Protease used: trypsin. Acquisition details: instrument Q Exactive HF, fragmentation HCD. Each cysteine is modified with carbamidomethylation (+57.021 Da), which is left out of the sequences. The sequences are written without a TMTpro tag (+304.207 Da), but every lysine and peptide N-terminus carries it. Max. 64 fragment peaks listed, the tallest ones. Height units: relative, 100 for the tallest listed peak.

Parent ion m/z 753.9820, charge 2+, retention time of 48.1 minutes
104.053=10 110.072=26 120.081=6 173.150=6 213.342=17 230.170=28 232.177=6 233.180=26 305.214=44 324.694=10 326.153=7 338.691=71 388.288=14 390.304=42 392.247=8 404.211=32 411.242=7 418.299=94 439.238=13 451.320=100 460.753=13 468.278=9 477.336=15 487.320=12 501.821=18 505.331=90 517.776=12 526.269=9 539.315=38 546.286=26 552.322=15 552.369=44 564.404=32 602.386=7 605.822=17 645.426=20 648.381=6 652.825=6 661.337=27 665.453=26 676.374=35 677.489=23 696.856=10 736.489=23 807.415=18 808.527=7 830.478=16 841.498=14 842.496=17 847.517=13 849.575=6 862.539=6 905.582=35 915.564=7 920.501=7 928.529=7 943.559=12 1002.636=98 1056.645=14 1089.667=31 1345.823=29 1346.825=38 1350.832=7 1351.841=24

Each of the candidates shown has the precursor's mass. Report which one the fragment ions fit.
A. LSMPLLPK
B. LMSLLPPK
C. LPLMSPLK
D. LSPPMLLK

Candidate D: LSPPMLLK. A count of matched b and y ions gives 7 for A, 6 for B, 6 for C and 14 for D.

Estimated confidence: very strong
Peaks accounted for:
* 451.32 = y(1) +K
* 564.40 = y(2) +L
* 677.49 = y(3) +L
* 808.53 = y(4) +M
* 905.58 = y(5) +P
* 1002.64 = y(6) +P
* 501.82 = y(6)^2
* 1089.67 = y(7) +S
* 418.30 = b(1) +L
* 505.33 = b(2) +S
* 602.39 = b(3) +P
* 830.48 = b(5) +PM
* 943.56 = b(6) +L
* 1056.65 = b(7) +L
* 487.32 = b(2)-H2O
* 390.30 = a(1)
* 477.34 = a(2)
* 915.56 = a(6)
* 326.15 = internal-PPM
* 439.24 = internal-PPML
* 552.32 = internal-PPMLL
* 104.05 = immonium M
* 305.21 = whole tag